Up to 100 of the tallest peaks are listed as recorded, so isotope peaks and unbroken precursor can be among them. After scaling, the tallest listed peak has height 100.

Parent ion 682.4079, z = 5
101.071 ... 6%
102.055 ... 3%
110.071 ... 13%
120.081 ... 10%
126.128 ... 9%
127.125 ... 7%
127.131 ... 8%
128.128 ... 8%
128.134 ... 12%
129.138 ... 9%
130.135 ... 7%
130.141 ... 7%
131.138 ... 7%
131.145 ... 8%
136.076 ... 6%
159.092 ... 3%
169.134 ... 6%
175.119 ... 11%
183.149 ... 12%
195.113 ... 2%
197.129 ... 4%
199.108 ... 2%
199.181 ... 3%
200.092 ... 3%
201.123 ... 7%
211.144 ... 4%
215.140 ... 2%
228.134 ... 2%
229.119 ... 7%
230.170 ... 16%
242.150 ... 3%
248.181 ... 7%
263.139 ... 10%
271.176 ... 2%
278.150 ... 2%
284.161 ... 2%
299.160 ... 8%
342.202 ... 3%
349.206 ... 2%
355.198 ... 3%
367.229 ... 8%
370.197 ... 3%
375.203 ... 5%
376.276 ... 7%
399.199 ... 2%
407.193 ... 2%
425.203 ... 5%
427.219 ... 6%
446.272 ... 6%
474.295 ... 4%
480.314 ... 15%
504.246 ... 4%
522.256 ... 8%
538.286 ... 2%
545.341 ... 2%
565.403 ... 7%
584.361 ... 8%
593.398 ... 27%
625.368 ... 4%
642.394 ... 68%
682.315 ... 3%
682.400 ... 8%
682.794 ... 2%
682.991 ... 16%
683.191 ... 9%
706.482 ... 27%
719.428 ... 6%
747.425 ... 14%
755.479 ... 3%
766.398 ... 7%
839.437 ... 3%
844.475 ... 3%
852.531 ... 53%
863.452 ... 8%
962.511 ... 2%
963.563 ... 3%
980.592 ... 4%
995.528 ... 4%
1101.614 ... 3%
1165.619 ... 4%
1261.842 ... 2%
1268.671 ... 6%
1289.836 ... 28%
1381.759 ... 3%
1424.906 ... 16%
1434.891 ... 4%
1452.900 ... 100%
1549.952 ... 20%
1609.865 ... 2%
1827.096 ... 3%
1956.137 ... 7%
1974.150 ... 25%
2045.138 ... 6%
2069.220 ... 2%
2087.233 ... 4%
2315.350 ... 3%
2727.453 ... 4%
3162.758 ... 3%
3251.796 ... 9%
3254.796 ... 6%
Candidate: (+229.16)-HLILPEK(+229.16)YPPPTELLDLQPLPVSALR
Match confidence: confident
Molecular formula: C155[13C]8H265N35[15N]2O41
Matched intensity: 76%
Backbone bonds with an ion: 17 of 25
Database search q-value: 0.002
Protein: U5 small nuclear ribonucleoprotein 200 kDa helicase (SNRNP200, O75643)
Precursor neutral mass: 3407.003 Da
Residues the ladder does not order: P5-K7, P10-E13, L15-D16, S23-L25
Identified fragments: 1452.900 b(8); 642.394 y(6); 852.531 y(8); 1289.836 b(7); 706.482 b(4); 593.398 b(3); 1974.150 b(13); 1549.952 b(9); 1424.906 a(8); 230.170 tag ion; 480.314 b(2); 747.425 PEK(+229.16)Y internal; 110.071 immonium H; 183.149 LP-28 internal; 128.134 reporter; 175.119 y(1); 126.128 reporter; 129.138 reporter; 584.361 PEK(+229.16) internal; 131.145 reporter; 128.128 reporter; 522.256 PPPTE internal; 367.229 b(1); 127.131 reporter; 565.403 a(3); 130.141 reporter; 130.135 reporter; 127.125 reporter; 201.123 LD-28 internal; 229.119 LD internal; 131.138 reporter; 169.134 PV-28 internal; 136.076 immonium Y; 446.272 y(4); 101.071 immonium Q; 425.203 PPTE internal; 625.368 y(6)-17; 211.144 LP internal; 2087.233 b(14); 980.592 y(9); 197.129 PV internal; 242.150 LQ internal; 2315.350 b(16); 342.202 LLD internal; 1827.096 b(12)-18; 102.055 immonium E; 844.475 PEK(+229.16)YP internal; 355.198 PVSA internal; 755.479 y(7); 963.563 y(9)-17; 1261.842 a(7); 545.341 y(5); 2069.220 b(14)-18; 271.176 y(2)-17; 284.161 PVS internal; 195.113 PP internal; 538.286 PPTEL internal; 199.108 PT internal

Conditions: Sampled organism(s): Homo sapiens. Conditions of this sample: material: esophageal biopsy; multiplexed: Barrett's esophagus, paired adjacent normal and non-Barrett's control biopsies. Digestion was done with trypsin. The measurements were made on Q Exactive HF-X. The software merged each recognised isotope cluster into one peak at charge 1.